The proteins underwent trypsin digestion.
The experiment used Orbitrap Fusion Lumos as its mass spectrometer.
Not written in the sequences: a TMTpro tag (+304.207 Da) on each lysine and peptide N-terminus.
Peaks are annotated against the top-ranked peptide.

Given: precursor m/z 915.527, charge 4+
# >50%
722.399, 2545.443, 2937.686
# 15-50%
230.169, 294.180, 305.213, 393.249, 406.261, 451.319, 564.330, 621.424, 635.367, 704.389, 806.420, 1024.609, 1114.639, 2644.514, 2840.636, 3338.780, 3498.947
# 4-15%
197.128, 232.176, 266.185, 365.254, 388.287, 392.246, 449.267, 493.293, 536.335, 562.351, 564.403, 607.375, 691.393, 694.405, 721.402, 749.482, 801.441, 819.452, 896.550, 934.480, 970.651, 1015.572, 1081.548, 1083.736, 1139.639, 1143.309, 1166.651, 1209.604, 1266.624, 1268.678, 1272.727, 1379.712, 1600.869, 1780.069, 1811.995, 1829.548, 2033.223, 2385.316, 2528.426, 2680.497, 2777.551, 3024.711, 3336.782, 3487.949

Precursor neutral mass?
Take the m/z, subtract 1.00728, multiply what remains by 4, and you get 3658.079 Da.

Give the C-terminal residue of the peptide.
K (lysine).

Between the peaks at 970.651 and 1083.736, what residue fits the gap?
The observed gap, 113.085, agrees with the residue mass of leucine or isoleucine (L/I), 113.084.

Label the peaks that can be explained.
internal PV 197.128 | internal PPV 294.180 | tag ion 305.213 | internal PPVV 393.249 | b1 406.261 | y1 451.319 | b2 493.293 | a3 536.335 | b3 564.330 | a4 607.375 | b4 635.367 | a5 694.405 | b5-H2O 704.389 | b5 722.399 | b6-H2O 801.441 | b6 819.452 | y3 970.651 | b8 1015.572 | y4 1083.736 | b9 1114.639 | y10 1780.069 | y12 2033.223 | y17-NH3 2528.426 | y17 2545.443 | y18 2644.514 | y20 2840.636 | y21 2937.686 | y22 3024.711

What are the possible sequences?
  TSAASPPVVPSAEQPRPIVEEELSKK	confident

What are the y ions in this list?
y1, y3, y4, y10, y12, y17, y18, y20, y21 and y22.

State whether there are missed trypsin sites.
1 missed, following K25.